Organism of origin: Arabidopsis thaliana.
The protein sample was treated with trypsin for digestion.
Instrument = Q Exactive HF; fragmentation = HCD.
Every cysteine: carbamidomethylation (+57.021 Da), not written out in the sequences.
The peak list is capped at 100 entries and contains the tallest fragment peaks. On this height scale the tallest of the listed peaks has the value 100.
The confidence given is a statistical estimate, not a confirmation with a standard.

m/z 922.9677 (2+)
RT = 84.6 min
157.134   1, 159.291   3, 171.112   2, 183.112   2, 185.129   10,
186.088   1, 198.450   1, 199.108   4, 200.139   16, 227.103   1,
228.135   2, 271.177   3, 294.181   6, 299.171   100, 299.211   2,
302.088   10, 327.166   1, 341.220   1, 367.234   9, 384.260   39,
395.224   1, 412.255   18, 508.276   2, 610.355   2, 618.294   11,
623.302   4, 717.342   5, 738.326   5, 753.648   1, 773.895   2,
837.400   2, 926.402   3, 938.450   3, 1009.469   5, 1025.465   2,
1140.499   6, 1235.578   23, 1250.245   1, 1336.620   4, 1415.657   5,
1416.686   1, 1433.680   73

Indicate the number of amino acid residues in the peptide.
Length: 17 residues.

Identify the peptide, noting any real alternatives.
LANIPTPEATVDDVDFK
Reliability: almost certain, 99%

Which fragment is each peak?
- a(2), 157.134
- PT-CO internal, 171.112
- b(2), 185.129
- AN internal, 186.088
- PT internal, 199.108
- NI-CO internal, 200.139
- PE internal, 227.103
- NI internal, 228.135
- a(3), 271.177
- y(2), 294.181
- b(3), 299.171
- a(4), 384.260
- b(4)-NH3, 395.224
- b(4), 412.255
- y(4), 508.276
- b(6), 610.355
- y(11)^2, 618.294
- y(5), 623.302
- y(13)^2, 717.342
- y(6), 738.326
- y(7), 837.400
- y(8), 938.450
- y(11), 1235.578
- y(12), 1336.620
- y(13)-H2O, 1415.657
- y(13), 1433.680

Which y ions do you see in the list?
y2, y4, y5, y6, y7, y8, y11, y12 and y13.

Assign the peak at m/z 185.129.
The peak at m/z 185.129 is assigned to b(2), which represents the first 2 residues (LA), charge 1+.

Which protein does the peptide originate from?
Desiccation-related protein At2g46140 (At2g46140, O82355), residues 31 to 47 (shared; other genes: 1).